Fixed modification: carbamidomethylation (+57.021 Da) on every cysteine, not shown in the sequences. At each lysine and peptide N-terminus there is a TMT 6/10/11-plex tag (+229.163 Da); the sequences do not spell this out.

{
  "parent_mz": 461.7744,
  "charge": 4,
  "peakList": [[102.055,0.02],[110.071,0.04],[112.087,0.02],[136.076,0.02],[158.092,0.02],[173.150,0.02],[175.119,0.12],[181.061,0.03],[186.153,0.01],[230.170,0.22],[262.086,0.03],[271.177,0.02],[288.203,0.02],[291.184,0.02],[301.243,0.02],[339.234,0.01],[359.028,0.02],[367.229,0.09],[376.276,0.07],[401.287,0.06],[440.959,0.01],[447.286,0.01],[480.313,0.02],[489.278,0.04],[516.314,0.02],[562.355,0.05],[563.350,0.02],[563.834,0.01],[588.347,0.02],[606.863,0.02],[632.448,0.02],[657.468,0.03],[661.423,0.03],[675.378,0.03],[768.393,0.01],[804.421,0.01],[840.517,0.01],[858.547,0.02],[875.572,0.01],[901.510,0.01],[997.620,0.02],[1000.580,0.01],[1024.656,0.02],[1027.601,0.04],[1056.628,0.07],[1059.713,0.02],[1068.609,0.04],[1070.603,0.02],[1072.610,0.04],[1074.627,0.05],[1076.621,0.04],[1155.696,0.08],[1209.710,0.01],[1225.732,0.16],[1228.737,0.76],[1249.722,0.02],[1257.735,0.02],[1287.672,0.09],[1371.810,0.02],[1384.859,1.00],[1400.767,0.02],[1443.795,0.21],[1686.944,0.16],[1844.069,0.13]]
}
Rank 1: AKAERENADIIR (fairly high)
PTMs: only the fixed ones
Chemical formula: C73[13C]8H140N22[15N]2O24
Mass error: +0.2 ppm
Share of listed intensity explained: 21%
Bonds covered: 6 of 11
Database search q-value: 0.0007
Measured neutral mass: 1843.068 Da
Order not shown by the fragments: A1-E4, R5-N7
Peak annotations: 102.055 (immonium E); 112.087 (immonium R-NH3); 158.092 (y1-NH3); 175.119 (y1); 230.170 (tag ion); 271.177 (y2-NH3); 288.203 (y2); 401.287 (y3); 516.314 (y4); 563.834 (b6-NH3++); 858.547 (b4); 997.620 (b5-NH3); 1257.735 (b7); 1443.795 (b9); 1844.069 (p)

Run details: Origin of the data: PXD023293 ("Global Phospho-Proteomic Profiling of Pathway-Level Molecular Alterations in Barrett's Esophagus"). The sample was prepared from Homo sapiens. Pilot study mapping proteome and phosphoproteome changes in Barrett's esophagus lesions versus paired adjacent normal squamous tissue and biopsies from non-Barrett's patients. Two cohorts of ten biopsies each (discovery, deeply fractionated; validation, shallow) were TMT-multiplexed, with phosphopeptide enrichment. Conditions of this sample: material: esophageal biopsy; multiplexed: Barrett's esophagus, paired adjacent normal and non-Barrett's control biopsies. The protease used was trypsin. Mass spectrometer used: Q Exactive HF-X. Charge deconvolution was applied to those fragments whose charge was readable.